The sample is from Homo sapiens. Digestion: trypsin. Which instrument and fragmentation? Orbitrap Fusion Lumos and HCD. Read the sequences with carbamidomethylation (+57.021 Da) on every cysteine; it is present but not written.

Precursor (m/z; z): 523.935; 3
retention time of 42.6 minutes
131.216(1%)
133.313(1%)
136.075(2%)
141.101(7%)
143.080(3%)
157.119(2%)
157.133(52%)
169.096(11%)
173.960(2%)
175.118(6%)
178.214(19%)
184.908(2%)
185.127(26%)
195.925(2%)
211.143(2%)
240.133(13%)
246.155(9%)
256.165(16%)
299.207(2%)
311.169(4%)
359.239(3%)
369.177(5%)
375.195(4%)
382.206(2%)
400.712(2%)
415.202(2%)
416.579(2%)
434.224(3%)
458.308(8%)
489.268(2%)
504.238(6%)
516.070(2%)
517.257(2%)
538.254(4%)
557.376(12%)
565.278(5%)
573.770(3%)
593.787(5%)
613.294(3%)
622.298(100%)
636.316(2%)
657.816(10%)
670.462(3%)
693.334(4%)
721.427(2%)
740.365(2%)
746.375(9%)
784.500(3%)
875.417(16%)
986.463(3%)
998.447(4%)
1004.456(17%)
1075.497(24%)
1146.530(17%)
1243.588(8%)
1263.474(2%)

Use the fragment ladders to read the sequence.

Precursor record: m/z 523.935 | charge 3+ | neutral mass 1568.783 Da.

y ladder as read from the C-terminus, with water plus a proton (19.018) as the base:
y1 175.118: +156.100 = R
y2 246.155: +71.037 = A
y3 375.195: +129.040 = E
y4 504.238: +129.043 = E
y 746.375: +242.137 = a gap consistent with E + L/I, or K + N
y 875.417: +129.042 = E
y 1004.456: +129.039 = E
y 1075.497: +71.041 = A
y 1146.530: +71.033 = A
y 1243.588: +97.058 = P
Difference between MH+ and the last y ion: 326.20 = an open gap

From a start of one proton (1.007), the b ions read from the N-terminal end:
b2 185.127: +184.120 = a gap consistent with A + L/I
b3 256.165: +71.038 = A

Given the precursor mass, the b ion at 256.165 and the y ion at 1243.588 break bonds that are 71.04 apart: A

Putting the steps together: (184.120 Da)AAPAAEE(242.137 Da)EEAR. This is not a full sequence.

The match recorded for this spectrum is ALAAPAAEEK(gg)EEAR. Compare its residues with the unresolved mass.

184.120 = AL (calculated 184.121)
242.137 = K(gg) (calculated 242.138)
Whole peptide: calculated 1568.779 Da, measured 1568.783.

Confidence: 0.99
Annotated peaks: 141.101 [internal-AP-CO], 143.080 [internal-AA], 157.133 [a2+], 169.096 [internal-AP], 175.118 [y1+], 185.127 [b2+], 240.133 [internal-AAP], 246.155 [y2+], 256.165 [b3+], 311.169 [internal-AAPA], 369.177 [internal-PAAE], 375.195 [y3+], 504.238 [y4+], 538.254 [y8++], 573.770 [y9++], 613.294 [y10-H2O++], 622.298 [y10++], 657.816 [y11++], 693.334 [y12++], 746.375 [y5+], 875.417 [y6+], 1004.456 [y7+], 1075.497 [y8+], 1146.530 [y9+], 1243.588 [y10+]